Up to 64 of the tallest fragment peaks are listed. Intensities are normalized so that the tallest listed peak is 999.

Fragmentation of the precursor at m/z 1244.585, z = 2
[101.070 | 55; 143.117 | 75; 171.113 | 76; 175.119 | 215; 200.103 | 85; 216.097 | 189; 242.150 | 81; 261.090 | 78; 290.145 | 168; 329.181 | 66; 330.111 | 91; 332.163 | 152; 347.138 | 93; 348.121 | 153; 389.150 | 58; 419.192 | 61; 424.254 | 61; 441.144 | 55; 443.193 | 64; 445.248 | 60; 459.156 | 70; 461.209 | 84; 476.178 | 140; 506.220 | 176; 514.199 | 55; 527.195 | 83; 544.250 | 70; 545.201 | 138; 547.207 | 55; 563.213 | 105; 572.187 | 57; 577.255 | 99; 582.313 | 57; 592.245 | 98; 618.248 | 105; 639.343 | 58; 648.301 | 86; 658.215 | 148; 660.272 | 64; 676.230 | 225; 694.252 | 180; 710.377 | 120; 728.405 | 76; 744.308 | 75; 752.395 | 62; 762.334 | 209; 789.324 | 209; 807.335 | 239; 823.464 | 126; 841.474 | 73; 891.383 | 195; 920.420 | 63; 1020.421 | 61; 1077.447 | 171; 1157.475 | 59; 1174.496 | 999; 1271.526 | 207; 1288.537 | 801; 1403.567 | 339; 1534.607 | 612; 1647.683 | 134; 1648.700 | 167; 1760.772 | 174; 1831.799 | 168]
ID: GLAQSSLALLMDNPGEENAASEDR, 99%
PTMs: none; Chemical formula: C101H166N30O41S; Theoretical neutral mass: 2487.1547 Da; Backbone bonds with an ion: 19 of 23; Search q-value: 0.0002; Observed mass: 2487.155 Da
Matched peaks: imm. Q (101.07) | a(2) (143.12) | b(2) (171.11) | y(1) (175.12) | int. AQ (200.10) | int. QS (216.10) | b(3) (242.15) | y(2) (290.15) | y(3) (419.19) | y(4) (506.22) | y(5) (577.26) | b(7)-H2O (639.34) | y(6) (648.30) | b(8)-H2O (710.38) | y(7) (762.33) | b(9)-H2O (823.46) | b(9) (841.47) | y(8) (891.38) | y(9) (1020.42) | y(10) (1077.45) | y(11)-NH3 (1157.48) | y(11) (1174.50) | y(12)-NH3 (1271.53) | y(12) (1288.54) | y(13) (1403.57) | y(14) (1534.61) | y(15) (1647.68) | y(15) 13C (1648.70) | y(16) (1760.77) | y(17) (1831.80)

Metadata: The sample was digested using trypsin. Note that the instrument was Orbitrap Fusion Lumos.